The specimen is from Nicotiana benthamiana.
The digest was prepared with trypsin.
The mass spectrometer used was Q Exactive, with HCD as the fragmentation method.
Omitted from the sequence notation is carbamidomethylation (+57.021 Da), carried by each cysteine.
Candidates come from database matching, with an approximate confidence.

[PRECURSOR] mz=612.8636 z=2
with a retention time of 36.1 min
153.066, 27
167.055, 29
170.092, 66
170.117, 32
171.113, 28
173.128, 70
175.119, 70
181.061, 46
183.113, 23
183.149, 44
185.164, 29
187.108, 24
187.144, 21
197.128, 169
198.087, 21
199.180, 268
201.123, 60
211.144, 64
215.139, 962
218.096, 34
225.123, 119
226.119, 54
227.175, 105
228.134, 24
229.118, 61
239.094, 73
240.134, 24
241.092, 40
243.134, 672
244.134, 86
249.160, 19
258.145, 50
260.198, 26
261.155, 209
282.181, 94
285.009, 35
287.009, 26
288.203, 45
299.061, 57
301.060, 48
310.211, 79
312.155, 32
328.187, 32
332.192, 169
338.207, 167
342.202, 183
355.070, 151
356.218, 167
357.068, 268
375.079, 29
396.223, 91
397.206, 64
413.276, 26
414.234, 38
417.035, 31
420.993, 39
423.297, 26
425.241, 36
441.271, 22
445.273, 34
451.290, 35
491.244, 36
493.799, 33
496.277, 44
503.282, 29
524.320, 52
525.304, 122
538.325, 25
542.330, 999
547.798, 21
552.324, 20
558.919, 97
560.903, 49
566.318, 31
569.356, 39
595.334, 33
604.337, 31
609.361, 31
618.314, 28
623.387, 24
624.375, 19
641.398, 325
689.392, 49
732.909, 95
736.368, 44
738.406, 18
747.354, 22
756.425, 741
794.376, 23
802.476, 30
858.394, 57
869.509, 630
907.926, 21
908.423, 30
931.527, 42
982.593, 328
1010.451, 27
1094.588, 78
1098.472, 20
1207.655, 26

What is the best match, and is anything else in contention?
EIIIDVPLANK - 0.99

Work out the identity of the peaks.
  261.155 y2
  332.192 y3
  445.273 y4
  542.330 y5
  641.398 y6
  756.425 y7
  869.509 y8
  982.593 y9
  243.134 b2
  356.218 b3
  525.304 y5-NH3
  624.375 y6-NH3
  225.123 b2-H2O
  338.207 b3-H2O
  451.290 b4-H2O
  566.318 b5-H2O
  215.139 a2
  183.149 int. PL-CO
  197.128 int. VP
  199.180 int. II-CO
  201.123 int. ID-CO
  211.144 int. PL
  227.175 int. II
  229.118 int. ID
  282.181 int. PLA
  310.211 int. VPL
  312.155 int. DVP
  328.187 int. IDV
  342.202 int. IID
  396.223 int. PLAN
  425.241 int. IDVP
  441.271 int. IIDV

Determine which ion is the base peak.
That peak, m/z 542.330, is y5: the last 5 residues (PLANK), charge 1+.

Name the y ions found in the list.
y2, y3, y4, y5, y6, y7, y8 and y9.

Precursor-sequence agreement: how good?
The computed m/z is 612.8635; the error is therefore +0.1 ppm.

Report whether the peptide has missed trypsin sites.
No missed cleavages.